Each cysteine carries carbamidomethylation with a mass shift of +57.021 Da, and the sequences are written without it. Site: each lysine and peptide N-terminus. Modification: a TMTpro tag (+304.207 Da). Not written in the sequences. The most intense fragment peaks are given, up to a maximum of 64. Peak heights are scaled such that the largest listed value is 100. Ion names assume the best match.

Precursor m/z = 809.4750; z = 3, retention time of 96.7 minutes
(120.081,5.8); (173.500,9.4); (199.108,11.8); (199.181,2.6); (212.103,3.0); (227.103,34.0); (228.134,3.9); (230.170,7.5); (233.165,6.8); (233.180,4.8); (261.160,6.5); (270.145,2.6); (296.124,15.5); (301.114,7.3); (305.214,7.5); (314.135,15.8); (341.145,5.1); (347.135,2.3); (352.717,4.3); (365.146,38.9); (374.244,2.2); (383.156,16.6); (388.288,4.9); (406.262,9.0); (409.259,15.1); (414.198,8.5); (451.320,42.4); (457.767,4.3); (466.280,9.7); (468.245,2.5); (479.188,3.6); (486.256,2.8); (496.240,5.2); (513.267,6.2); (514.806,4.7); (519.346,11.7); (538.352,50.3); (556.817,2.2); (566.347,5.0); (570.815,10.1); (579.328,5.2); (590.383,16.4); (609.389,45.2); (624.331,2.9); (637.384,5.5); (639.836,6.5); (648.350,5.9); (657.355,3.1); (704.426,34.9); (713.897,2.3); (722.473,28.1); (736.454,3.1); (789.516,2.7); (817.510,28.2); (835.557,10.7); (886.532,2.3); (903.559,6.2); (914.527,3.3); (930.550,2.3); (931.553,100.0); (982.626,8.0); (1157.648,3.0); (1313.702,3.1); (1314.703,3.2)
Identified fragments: y1 = 451.320, y2 = 538.352, y3 = 609.389, y4 = 722.473, y5 = 835.557, y6 = 982.626, b1 = 406.262, b2 = 519.346, b3 = 590.383, b4 = 704.426, b5 = 817.510, b6 = 931.553, b8 = 1157.648, b6-NH3 = 914.527, b10-H2O = 1313.702, a5 = 789.516, a6 = 903.559, int. PE-CO = 199.108, int. NP = 212.103, int. PE = 227.103, int. NL = 228.134, int. LF-CO = 233.165, int. LF = 261.160, int. PES-H2O = 296.124, int. PES = 314.135, int. NPE = 341.145, int. LFI = 374.244, immonium F = 120.081, intact tag = 305.214, b10-H2O+i = 1314.703
Call: TLANLNPESSLFIIASK
Certainty: 99%
Modifications: only the fixed ones; Molecular formula: C98[13C]14H186N22[15N]4O32; Calculated mass: 2425.4078 Da; Intensity explained: 70%; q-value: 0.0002; Organism: Rattus norvegicus; Measured neutral mass: 2425.403 Da; Order taken from the database: P7-E8, S9-L11

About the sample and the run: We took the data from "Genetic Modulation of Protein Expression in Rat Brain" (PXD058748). Species of origin: Rattus norvegicus. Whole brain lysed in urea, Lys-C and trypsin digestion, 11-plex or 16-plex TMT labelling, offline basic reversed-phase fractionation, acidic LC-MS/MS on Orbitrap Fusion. Sample conditions: material: whole brain. The proteins had been digested by trypsin. Fragmentation: HCD; instrument: Orbitrap Fusion.